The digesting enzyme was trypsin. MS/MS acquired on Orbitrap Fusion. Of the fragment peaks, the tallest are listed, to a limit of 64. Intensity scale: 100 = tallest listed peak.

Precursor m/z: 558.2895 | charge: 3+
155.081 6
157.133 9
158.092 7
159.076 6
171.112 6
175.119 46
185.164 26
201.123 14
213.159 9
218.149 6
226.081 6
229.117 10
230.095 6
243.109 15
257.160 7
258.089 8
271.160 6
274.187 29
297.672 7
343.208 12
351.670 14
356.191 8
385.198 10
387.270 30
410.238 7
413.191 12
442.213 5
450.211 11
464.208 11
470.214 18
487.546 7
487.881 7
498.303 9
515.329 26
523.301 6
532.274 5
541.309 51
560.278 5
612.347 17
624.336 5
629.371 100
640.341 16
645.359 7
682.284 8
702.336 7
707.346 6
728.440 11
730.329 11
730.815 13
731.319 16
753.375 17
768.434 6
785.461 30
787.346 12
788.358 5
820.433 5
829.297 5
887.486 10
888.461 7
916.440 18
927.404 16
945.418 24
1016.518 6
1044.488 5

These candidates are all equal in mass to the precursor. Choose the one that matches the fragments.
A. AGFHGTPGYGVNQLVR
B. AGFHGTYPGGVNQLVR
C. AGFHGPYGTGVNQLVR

Answer: C
In terms of matched b and y ions, the counts are 11 for A, 11 for B and 13 for C.

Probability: 0.99
Ion assignments:
y1: 175.119
y2: 274.187
y3: 387.270
y4: 515.329
y5: 629.371
y6: 728.440
y7: 785.461
b4: 413.191
b5: 470.214
b7: 730.329
b8: 787.346
b10: 945.418
b11: 1044.488
y1-NH3: 158.092
y2-NH3: 257.160
y4-NH3: 498.303
y5-NH3: 612.347
y7-NH3: 768.434
b10-H2O: 927.404
b10-H2O 2+: 464.208
a4: 385.198
a7: 702.336
internal GP: 155.081
internal GT: 159.076
internal LV-CO: 185.164
internal LV: 213.159
internal NQ: 243.109
internal NQL: 356.191